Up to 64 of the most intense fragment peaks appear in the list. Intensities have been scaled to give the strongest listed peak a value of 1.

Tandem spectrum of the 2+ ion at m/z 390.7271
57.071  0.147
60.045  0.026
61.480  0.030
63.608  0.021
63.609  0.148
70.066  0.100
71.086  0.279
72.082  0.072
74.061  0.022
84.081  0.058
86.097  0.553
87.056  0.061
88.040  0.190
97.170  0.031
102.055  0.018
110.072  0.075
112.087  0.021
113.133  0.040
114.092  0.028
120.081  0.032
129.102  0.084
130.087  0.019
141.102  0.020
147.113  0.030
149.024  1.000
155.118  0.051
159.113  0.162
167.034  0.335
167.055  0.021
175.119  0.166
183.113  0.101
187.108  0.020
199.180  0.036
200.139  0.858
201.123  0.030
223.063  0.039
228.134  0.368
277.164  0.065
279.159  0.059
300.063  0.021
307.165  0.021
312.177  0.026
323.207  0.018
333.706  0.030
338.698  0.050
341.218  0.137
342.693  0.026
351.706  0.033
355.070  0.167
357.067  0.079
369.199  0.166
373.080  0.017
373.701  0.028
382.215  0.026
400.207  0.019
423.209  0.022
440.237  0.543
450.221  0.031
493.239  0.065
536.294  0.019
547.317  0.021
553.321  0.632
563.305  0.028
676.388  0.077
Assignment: NLLAGHR [confident]
Mods: none; Formula: C33H57N13O9; Precursor error: -0.7 ppm; Matched intensity: 49%; Backbone bonds with an ion: 6 of 6; Precursor neutral mass: 779.440 Da
Assignments: imm. L/I 86.097 | a1 87.056 | imm. H 110.072 | imm. R-NH3 112.087 | y1 175.119 | a2 200.139 | b2 228.134 | y5^2 277.164 | y2 312.177 | b3-H2O 323.207 | y6^2 333.706 | b3 341.218 | y3 369.199 | parent-NH3^2 382.215 | y4-NH3 423.209 | y4 440.237 | y5-NH3 536.294 | y5 553.321

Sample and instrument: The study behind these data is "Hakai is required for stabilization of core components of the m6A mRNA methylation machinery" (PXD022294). Biological source: Drosophila melanogaster. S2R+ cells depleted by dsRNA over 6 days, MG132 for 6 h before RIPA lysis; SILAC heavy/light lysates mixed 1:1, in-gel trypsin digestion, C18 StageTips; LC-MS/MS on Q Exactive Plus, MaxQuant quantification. Cleavage enzyme: trypsin. MS/MS on Q Exactive Plus, fragmentation by HCD.